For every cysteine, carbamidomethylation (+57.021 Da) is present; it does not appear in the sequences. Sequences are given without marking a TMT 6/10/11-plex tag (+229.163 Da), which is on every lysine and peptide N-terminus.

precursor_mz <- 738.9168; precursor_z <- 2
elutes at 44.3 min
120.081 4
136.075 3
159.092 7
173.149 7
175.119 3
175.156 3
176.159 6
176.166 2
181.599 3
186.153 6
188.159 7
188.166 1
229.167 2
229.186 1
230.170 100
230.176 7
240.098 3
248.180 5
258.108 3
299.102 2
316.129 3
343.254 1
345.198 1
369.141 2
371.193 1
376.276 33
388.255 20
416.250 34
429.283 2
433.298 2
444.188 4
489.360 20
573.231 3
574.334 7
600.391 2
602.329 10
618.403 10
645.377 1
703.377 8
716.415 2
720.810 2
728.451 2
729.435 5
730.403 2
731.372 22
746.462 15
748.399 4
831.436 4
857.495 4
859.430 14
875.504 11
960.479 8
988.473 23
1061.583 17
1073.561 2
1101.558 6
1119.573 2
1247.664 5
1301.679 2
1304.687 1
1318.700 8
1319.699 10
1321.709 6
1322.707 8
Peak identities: 376.28 y_1 +K, 489.36 y_2 +I, 618.40 y_3 +E, 746.46 y_4 +Q, 875.50 y_5 +E, 1061.58 y_6 +W, 416.25 b_1 +W, 602.33 b_2 +W, 731.37 b_3 +E, 859.43 b_4 +Q, 988.47 b_5 +E, 1101.56 b_6 +I, 600.39 y_3-H2O, 728.45 y_4-H2O, 729.44 y_4-NH3, 857.50 y_5-H2O, 388.26 a_1, 574.33 a_2, 703.38 a_3, 831.44 a_4, 960.48 a_5, 1073.56 a_6, 730.40 parent-NH3++, 240.10 int EQ-H2O, 258.11 int EQ, 316.13 int WE, 371.19 int QEI, 444.19 int WEQ, 573.23 int WEQE, 159.09 immonium W, 230.17 tag ion
Rank 1: WWEQEIK [high, 99%]
Chemical formula: C65[13C]8H107N13[15N]2O17 | Mass error: +0.8 ppm | Bond coverage: 6 of 6 | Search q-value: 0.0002 | Neutral mass: 1475.819 Da

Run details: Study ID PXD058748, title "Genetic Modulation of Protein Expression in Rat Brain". The sample was taken from Rattus norvegicus. The sample: material: whole brain. Digestion enzyme: trypsin. Spectra were acquired by HCD fragmentation; the instrument was Orbitrap Fusion.